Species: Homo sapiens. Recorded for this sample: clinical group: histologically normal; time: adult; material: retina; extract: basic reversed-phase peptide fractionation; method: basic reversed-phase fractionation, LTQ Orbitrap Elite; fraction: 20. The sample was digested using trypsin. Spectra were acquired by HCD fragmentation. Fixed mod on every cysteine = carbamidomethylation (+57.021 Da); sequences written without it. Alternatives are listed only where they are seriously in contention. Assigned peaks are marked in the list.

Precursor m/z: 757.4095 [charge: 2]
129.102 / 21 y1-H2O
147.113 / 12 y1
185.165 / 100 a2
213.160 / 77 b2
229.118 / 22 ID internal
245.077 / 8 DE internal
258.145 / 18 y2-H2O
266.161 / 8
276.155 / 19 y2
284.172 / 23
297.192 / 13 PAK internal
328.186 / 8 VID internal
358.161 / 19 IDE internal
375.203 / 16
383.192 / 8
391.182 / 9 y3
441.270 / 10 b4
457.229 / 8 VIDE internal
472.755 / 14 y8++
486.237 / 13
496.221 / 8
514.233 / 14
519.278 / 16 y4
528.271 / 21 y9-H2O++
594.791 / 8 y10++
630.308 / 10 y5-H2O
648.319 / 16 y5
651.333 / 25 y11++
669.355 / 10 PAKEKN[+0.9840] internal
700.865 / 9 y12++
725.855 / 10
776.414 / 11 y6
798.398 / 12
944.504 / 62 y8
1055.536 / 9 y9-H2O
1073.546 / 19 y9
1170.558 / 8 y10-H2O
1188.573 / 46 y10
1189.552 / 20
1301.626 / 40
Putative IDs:
1) LVIDEPAKEKN[+0.9840]EK | 0.99
Modified residues: deamidation on N11; Elemental formula: C66H112N16O24; Precursor error: +0.6 ppm; Intensity explained: 78%; From protein: Hepatoma-derived growth factor (HDGF, P51858); Residues: 139-151; Precursor neutral mass: 1512.804 Da